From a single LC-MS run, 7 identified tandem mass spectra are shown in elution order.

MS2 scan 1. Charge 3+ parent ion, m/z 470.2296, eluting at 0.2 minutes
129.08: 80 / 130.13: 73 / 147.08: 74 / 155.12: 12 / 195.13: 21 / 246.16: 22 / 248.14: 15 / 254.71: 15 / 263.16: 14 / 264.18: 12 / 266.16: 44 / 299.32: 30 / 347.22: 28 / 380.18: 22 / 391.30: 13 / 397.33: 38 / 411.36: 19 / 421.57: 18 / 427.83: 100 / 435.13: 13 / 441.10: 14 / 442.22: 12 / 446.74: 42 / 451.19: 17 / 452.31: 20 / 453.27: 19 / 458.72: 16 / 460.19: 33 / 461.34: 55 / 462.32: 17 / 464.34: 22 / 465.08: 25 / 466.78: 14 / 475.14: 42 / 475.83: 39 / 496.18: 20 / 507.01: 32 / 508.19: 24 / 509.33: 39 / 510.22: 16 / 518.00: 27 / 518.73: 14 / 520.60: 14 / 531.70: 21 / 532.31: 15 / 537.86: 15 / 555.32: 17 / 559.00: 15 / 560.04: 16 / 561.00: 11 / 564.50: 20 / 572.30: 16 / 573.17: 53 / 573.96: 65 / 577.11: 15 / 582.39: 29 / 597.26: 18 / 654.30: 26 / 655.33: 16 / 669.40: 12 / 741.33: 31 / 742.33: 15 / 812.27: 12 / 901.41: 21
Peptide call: AGHNQC[+57.0215]SGHLTVK - 99%
Mass error: -0.5 ppm
Bonds covered: 12 of 12
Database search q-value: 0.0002
Assignments: 129.08 b2, 147.08 y1, 246.16 y2, 248.14 b3-H2O or y7 3+, 254.71 b5 2+, 266.16 b3, 299.32 y5 2+, 347.22 y3, 380.18 b4, 427.83 y11 3+, 446.74 y12 3+, 451.19 y8 2+, 460.19 y4, 464.34 precursor-H2O 3+, 475.14 b9 2+, 531.70 b10 2+, 572.30 y10 2+, 573.17 b11-H2O 2+, 582.39 b11 2+, 597.26 y5, 654.30 y6, 669.40 y12 2+, 741.33 y7, 742.33 y7 iso1, 812.27 b8, 901.41 y8

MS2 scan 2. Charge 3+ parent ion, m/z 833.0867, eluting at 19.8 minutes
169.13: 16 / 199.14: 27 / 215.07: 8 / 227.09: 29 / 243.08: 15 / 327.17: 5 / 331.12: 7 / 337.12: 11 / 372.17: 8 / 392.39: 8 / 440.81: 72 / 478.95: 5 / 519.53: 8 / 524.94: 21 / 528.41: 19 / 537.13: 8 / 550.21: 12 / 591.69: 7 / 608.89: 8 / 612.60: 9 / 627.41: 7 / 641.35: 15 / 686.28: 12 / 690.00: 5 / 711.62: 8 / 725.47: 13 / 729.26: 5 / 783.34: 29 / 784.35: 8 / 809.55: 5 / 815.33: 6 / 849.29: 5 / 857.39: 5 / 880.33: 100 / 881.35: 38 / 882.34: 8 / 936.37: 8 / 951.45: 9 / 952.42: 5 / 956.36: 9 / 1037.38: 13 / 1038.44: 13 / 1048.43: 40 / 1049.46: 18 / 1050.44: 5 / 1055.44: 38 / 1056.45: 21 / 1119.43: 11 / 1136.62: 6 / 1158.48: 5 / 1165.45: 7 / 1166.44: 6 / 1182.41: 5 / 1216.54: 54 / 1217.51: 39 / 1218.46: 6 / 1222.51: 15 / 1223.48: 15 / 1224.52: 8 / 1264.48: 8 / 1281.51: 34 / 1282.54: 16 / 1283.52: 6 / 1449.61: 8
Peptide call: PEPTKKEENEVPAPAPPPEEPSK - 99%
Mass error: -0.1 ppm
Bonds covered: 11 of 22
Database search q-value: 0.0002
Assignments: 199.14 a2, 227.09 b2, 331.12 y3, 440.81 y8 2+, 524.94 y10 2+, 591.69 b10 2+, 608.89 y12 2+, 641.35 b11 2+, 686.28 y6, 690.00 b12 2+, 725.47 b13 2+, 783.34 y7, 784.35 y7 iso1, 809.55 b15 2+, 880.33 y8, 881.35 y8 iso1, 951.45 y9, 952.42 y9 iso1, 1037.38 y19 2+, 1048.43 y10, 1049.46 y10 iso1, 1119.43 y11, 1165.45 b10-NH3, 1166.44 b10-NH3 iso1, 1182.41 b10, 1216.54 y12, 1217.51 y12 iso1, 1264.48 b11-NH3, 1281.51 b11, 1282.54 b11 iso1, 1449.61 b13

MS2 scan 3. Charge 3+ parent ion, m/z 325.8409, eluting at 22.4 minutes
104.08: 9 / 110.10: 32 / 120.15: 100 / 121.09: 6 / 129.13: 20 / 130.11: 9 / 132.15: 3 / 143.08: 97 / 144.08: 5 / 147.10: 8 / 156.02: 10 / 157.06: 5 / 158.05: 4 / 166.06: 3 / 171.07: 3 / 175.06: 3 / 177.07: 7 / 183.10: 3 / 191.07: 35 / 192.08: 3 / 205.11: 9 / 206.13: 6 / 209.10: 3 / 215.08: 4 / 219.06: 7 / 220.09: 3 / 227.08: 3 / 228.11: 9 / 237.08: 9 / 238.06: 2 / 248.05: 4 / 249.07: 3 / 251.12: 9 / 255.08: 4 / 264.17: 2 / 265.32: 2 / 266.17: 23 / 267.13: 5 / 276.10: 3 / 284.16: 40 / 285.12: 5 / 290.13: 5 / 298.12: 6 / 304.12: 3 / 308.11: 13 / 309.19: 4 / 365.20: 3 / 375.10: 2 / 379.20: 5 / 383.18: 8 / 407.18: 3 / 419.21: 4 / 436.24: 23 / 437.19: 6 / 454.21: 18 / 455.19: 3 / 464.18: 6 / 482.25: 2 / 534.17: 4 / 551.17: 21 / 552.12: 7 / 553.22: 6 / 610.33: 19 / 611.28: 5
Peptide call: SMFGVAVHK - 99%
Mass error: +0.1 ppm
Bonds covered: 6 of 8
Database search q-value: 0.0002
Assignments: 104.08 immonium M, 110.10 immonium H, 120.15 immonium F, 129.13 y1-H2O, 143.08 y2 2+, 147.10 y1, 191.07 a2, 219.06 b2, 228.11 y4 2+, 266.17 y2-H2O, 284.16 y2, 379.20 y7 2+, 383.18 y3, 454.21 y4, 455.19 y4 iso1, 610.33 y6, 611.28 y6 iso1

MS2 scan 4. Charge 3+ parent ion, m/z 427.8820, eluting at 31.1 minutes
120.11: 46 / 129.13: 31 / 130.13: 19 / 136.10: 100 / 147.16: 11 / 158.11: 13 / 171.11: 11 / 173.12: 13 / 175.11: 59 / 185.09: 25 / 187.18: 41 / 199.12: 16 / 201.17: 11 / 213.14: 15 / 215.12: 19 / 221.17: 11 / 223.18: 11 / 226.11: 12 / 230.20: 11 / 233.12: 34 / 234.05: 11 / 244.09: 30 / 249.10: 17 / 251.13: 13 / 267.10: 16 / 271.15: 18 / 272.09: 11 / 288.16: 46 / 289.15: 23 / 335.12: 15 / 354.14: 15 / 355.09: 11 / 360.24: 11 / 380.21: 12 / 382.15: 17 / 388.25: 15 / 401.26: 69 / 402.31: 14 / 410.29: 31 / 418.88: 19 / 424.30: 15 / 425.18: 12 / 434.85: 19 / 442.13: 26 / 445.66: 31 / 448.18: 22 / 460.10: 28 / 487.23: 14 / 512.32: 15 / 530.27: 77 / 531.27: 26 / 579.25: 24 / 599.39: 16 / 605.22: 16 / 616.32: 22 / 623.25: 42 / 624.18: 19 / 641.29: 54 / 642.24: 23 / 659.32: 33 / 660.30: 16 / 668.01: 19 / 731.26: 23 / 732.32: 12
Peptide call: KDESYEELLR - 99%
Mass error: -0.5 ppm
Bonds covered: 8 of 9
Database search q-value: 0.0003
Assignments: 136.10 immonium Y, 175.11 y1, 187.18 b3 2+, 226.11 b2-H2O, 244.09 b2, 271.15 y2-NH3, 288.16 y2, 401.26 y3, 402.31 y3 iso1, 442.13 b4-H2O, 460.10 b4, 512.32 y4-H2O, 530.27 y4, 531.27 y4 iso1, 605.22 b5-H2O, 623.25 b5, 624.18 b5 iso1, 659.32 y5, 660.30 y5 iso1

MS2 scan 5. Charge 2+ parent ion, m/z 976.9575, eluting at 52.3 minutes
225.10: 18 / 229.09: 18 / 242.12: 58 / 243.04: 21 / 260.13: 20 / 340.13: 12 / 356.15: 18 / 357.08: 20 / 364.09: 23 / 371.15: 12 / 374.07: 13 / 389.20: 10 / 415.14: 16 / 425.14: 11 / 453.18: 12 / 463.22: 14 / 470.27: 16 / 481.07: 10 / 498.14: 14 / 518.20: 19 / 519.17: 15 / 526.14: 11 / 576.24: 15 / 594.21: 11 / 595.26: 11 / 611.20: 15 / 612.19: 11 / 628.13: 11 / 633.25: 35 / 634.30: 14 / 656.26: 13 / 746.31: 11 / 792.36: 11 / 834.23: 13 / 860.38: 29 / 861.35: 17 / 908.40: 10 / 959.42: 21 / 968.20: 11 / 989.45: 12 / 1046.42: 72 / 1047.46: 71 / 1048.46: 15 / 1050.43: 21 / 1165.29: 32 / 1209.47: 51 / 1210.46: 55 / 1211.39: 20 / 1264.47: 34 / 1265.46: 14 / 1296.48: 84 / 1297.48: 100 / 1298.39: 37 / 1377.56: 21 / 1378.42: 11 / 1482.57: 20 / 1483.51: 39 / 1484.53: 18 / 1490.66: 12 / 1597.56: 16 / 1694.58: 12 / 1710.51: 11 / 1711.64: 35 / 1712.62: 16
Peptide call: IQNNWSYGENIDEELK with an M+1 precursor - 90%
Bonds covered: 13 of 15
Assignments: 225.10 b2-NH3, 242.12 b2, 260.13 y2, 356.15 b3, 371.15 y3-H2O, 389.20 y3, 453.18 b4-NH3, 470.27 b4, 518.20 y4, 633.25 y5, 634.30 y5 iso1, 656.26 b5, 746.31 y6, 860.38 y7, 861.35 y7 iso1, 989.45 y8, 1046.42 y9, 1209.47 y10, 1296.48 y11, 1482.57 y12

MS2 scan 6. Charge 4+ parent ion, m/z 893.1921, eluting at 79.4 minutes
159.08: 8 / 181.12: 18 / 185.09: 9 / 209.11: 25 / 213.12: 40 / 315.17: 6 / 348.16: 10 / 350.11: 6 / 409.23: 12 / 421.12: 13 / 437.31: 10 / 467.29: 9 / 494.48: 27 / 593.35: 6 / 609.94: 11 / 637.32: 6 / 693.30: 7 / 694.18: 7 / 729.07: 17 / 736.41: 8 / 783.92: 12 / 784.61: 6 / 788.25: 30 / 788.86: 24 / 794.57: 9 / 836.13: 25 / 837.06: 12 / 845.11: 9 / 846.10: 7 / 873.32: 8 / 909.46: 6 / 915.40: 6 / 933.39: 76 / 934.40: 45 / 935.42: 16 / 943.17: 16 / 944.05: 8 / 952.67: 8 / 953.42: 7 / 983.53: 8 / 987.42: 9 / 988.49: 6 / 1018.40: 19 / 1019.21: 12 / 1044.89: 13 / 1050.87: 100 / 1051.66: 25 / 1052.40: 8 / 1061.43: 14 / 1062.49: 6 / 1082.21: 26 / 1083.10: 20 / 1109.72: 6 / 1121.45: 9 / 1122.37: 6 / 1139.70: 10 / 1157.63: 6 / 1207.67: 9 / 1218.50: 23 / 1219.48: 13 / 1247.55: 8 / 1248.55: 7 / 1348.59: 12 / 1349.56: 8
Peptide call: [-17.0265]-QPPDPPVDVEVHNPTAEAMTITWKPPLYDGGSK - 90%
Mass error: +5.8 ppm
Bonds covered: 10 of 32
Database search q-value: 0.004
Assignments: 159.08 immonium W, 181.12 a2, 209.11 b2, 348.16 y4, 421.12 b4, 467.29 y9 2+, 915.40 y9-H2O, 933.39 y9, 934.40 y9 iso1, 1018.40 y28 3+, 1050.87 y29 3+, 1061.43 y10, 1062.49 y10 iso1, 1082.21 y20 2+, 1121.45 y31 3+, 1207.67 y22 2+, 1247.55 y11, 1248.55 y11 iso1, 1348.59 y12, 1349.56 y12 iso1

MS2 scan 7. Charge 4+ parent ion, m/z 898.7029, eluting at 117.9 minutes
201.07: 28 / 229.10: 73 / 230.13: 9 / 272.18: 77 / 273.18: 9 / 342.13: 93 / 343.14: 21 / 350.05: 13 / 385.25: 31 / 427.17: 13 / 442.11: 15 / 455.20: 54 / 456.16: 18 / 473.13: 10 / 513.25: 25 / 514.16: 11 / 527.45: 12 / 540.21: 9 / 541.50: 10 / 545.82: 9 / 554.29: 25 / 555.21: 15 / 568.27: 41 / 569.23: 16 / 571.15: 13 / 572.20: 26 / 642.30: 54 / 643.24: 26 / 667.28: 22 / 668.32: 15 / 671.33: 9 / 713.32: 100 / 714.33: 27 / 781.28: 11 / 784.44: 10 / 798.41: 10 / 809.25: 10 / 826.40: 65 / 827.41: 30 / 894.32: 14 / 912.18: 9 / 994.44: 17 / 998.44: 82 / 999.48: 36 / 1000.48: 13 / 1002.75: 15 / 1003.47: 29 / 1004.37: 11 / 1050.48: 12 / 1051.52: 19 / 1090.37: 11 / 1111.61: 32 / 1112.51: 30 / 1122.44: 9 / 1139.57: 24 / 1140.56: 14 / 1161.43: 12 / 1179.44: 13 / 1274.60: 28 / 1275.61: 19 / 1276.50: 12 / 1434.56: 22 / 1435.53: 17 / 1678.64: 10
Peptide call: DLILLVNDTAAVAYDPTENEC[+57.0215]YLTALAEQIPR - 99%
Mass error: +0.3 ppm
Bonds covered: 18 of 31
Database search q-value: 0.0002
Assignments: 201.07 a2, 229.10 b2, 272.18 y2, 342.13 b3, 385.25 y3, 455.20 b4, 456.16 b4 iso1, 513.25 y4, 514.16 y4 iso1, 568.27 b5, 569.23 b5 iso1, 642.30 y5, 643.24 y5 iso1, 667.28 b6, 713.32 y6, 714.33 y6 iso1, 781.28 b7, 826.40 y7, 827.41 y7 iso1, 894.32 precursor-H2O 4+, 998.44 y9, 999.48 y9 iso1, 1003.47 y17 2+, 1050.48 b10-H2O, 1051.52 b10-NH3 or y18-H2O 2+, 1111.61 y10, 1122.44 b11-NH3, 1139.57 b11, 1140.56 b11 iso1, 1274.60 y11, 1275.61 y11 iso1, 1434.56 y12, 1435.53 y12 iso1

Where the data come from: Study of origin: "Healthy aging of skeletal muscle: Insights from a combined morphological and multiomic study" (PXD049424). The sample was sourced from Homo sapiens. Experimental condition: material: skeletal muscle biopsy; clinical group: healthy (no neuromuscular disorder); extract: whole tissue protein lysate, tryptic digest. Cleavage enzyme: trypsin. Tandem mass spectra were obtained on Orbitrap Fusion Lumos by means of HCD fragmentation. Fragment m/z values are accurate only to about 0.5.